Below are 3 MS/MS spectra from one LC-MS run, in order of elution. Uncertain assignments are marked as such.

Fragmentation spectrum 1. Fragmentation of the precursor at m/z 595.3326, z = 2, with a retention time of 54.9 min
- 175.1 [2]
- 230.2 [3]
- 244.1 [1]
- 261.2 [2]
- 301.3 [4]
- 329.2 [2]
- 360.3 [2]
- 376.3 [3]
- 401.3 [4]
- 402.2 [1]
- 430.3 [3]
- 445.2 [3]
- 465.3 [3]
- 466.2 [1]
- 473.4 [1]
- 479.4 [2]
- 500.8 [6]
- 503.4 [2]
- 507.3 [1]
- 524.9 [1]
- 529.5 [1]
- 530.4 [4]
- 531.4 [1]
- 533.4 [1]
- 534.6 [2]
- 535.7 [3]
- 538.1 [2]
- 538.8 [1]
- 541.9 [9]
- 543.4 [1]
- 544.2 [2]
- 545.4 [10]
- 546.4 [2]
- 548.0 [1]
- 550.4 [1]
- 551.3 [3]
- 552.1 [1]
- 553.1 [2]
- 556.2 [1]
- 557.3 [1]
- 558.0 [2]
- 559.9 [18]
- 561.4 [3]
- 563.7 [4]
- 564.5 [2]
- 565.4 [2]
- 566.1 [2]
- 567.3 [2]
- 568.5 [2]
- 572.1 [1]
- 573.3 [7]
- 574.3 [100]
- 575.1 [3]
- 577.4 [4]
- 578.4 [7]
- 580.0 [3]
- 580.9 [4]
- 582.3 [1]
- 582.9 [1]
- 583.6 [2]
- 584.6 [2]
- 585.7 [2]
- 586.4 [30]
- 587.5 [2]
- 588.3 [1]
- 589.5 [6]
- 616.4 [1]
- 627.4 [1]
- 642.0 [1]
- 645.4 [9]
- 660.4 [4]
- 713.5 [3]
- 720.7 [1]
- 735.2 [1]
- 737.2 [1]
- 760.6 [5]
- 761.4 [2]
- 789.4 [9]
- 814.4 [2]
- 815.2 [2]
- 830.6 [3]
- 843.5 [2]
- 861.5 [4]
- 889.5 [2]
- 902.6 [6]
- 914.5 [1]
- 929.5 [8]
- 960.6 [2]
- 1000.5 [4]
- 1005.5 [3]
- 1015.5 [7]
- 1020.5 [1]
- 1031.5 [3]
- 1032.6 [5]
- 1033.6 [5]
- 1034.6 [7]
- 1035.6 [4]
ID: (+229.16)-AETEELIR
ID confidence: 80%
Fragment assignments:
- 401.3: y3
- 530.4: y4
- 760.6: y6
- 889.5: y7
- 301.3: b1
- 430.3: b2
- 660.4: b4
- 789.4: b5
- 902.6: b6
- 1015.5: b7
- 503.4: a3
- 586.4: prec-H2O++
- 402.2: y3 13C
- 761.4: y6 13C

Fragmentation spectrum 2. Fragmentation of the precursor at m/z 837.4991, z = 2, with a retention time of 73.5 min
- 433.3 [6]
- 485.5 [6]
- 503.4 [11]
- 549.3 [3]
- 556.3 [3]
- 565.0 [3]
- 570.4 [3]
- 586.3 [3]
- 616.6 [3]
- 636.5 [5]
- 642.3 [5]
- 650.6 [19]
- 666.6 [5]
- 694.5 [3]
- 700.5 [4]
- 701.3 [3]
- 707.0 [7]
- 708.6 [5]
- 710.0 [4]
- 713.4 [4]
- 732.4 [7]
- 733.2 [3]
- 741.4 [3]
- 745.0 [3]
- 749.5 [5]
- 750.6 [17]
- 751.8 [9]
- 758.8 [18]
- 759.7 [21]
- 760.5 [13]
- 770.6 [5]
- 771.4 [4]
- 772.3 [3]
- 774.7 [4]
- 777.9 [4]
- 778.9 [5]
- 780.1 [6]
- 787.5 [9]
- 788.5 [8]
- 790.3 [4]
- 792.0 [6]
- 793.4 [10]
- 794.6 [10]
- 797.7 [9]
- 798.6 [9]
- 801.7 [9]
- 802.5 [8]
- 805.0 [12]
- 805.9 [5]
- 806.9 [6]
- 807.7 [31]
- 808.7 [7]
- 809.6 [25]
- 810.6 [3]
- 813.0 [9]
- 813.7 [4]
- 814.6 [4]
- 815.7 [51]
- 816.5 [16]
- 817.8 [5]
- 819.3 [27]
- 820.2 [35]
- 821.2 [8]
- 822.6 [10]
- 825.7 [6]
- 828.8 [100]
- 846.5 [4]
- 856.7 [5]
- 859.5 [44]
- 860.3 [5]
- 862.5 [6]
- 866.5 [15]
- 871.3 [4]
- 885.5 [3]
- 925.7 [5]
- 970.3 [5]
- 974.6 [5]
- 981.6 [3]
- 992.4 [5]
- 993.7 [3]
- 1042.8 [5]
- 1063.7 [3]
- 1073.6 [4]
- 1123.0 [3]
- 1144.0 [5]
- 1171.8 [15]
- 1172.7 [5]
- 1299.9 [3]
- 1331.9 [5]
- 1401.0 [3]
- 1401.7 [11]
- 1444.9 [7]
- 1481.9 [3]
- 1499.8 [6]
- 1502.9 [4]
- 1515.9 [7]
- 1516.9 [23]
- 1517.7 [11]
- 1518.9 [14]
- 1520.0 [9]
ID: (+229.16)-LK(+229.16)DVQEQLSR
ID confidence: 99%
Fragment assignments:
- 503.4: y4
- 859.5: y7
- 974.6: y8
- 1331.9: y9
- 700.5: b2
- 815.7: b3
- 1042.8: b5
- 1171.8: b6
- 1299.9: b7
- 650.6: b7++
- 750.6: b9++
- 797.7: b3-H2O
- 1481.9: b9-H2O
- 787.5: a3
- 828.8: prec-H2O++
- 816.5: b3 13C
- 860.3: y7 13C
- 1172.7: b6 13C

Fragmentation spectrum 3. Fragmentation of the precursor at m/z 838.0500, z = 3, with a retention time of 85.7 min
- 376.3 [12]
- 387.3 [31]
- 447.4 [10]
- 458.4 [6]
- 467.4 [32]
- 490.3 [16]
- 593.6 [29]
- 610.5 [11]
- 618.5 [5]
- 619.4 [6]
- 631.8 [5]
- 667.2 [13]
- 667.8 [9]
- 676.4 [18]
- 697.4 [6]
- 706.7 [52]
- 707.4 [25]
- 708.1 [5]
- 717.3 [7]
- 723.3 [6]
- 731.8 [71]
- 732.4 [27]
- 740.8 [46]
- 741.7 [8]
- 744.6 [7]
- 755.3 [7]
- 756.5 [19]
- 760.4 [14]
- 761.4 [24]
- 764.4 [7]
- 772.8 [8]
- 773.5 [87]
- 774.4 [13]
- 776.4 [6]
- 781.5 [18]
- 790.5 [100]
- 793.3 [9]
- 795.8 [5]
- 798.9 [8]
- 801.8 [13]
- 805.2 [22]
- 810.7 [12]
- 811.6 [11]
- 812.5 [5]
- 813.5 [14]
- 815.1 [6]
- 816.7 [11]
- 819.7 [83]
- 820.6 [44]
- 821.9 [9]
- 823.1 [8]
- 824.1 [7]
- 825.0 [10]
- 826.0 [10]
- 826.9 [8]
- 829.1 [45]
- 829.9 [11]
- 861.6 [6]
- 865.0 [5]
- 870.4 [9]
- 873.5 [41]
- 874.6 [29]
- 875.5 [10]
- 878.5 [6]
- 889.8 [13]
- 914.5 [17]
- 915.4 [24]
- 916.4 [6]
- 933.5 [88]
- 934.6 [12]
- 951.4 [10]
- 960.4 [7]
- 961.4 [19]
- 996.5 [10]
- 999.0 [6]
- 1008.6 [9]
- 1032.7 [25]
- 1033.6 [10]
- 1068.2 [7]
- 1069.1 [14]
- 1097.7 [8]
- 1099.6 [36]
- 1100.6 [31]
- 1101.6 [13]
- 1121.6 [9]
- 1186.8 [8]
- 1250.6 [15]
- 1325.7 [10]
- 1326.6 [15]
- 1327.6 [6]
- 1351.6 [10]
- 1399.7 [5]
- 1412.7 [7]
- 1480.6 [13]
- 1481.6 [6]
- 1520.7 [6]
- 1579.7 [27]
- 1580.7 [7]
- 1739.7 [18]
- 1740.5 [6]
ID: (+229.16)-C(+57.02)LDVDEC(+57.02)ETEVC(+57.02)PGENK(+229.16)
ID confidence: 99%
Fragment assignments:
- 376.3: y1
- 490.3: y2
- 619.4: y3
- 773.5: y5
- 387.3: y5++
- 933.5: y6
- 467.4: y6++
- 1032.7: y7
- 631.8: y9++
- 776.4: y11++
- 717.3: b4
- 961.4: b6
- 1121.6: b7
- 1250.6: b8
- 1351.6: b9
- 1480.6: b10
- 740.8: b10++
- 1579.7: b11
- 790.5: b11++
- 1739.7: b12
- 870.4: b12++
- 1069.1: b16++
- 755.3: y5-H2O
- 756.5: y5-NH3
- 915.4: y6-H2O
- 996.5: y15-H2O++
- 731.8: b10-H2O++
- 781.5: b11-H2O++
- 676.4: y4 or b9++
- 774.4: y5 13C
- 934.6: y6 13C
- 1033.6: y7 13C
- 1481.6: b10 13C
- 1580.7: b11 13C
- 1740.5: b12 13C

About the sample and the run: Source organism: Homo sapiens. Proteins were digested with trypsin. Run on Orbitrap Fusion Lumos, fragmented with CID. Low-resolution MS/MS; allow 0.5 m/z on fragment masses.